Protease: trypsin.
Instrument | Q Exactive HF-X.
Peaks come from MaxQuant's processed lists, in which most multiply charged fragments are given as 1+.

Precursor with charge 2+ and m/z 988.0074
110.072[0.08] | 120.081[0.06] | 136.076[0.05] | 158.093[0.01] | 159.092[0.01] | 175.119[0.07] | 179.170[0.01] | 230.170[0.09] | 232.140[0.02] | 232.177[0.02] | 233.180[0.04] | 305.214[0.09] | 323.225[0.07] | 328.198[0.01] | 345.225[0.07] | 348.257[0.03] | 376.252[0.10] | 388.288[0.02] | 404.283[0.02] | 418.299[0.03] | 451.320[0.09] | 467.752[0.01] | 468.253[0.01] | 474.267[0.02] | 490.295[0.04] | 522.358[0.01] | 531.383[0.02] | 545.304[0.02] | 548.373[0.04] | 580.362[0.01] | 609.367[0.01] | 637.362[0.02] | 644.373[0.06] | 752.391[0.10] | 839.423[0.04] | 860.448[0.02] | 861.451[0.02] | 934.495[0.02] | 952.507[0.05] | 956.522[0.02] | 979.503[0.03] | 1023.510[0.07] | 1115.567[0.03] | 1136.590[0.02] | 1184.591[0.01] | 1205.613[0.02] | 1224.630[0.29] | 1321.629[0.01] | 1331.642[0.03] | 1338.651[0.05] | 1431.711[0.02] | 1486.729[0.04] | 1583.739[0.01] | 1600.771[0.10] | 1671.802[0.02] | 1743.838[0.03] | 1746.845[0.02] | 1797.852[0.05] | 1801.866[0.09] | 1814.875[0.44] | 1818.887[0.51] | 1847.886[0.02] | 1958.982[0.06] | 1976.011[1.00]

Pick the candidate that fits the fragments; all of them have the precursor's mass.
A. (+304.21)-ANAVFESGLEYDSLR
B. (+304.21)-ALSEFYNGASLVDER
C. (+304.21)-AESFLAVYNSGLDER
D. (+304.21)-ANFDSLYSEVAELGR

Candidate D. Number of matched b and y ions: 4 for A, 2 for B, 2 for C and 18 for D.

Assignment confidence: 99%
Fragment ions:
ion	m/z
imm. F	120.081
imm. Y	136.076
y1-NH3	158.093
y1	175.119
y2	232.140
whole tag	305.214
y3-NH3	328.198
y3	345.225
a1	348.257
b1	376.252
y4	474.267
b2	490.295
y5	545.304
a3	609.367
b3	637.362
y6	644.373
b4	752.391
b5	839.423
y8	860.448
b6-H2O	934.495
b6	952.507
prec-NH3²⁺	979.503
y9	1023.510
b7	1115.567
y10	1136.590
b8-H2O	1184.591
y11-H2O	1205.613
y12-NH3	1321.629
b9	1331.642
y12	1338.651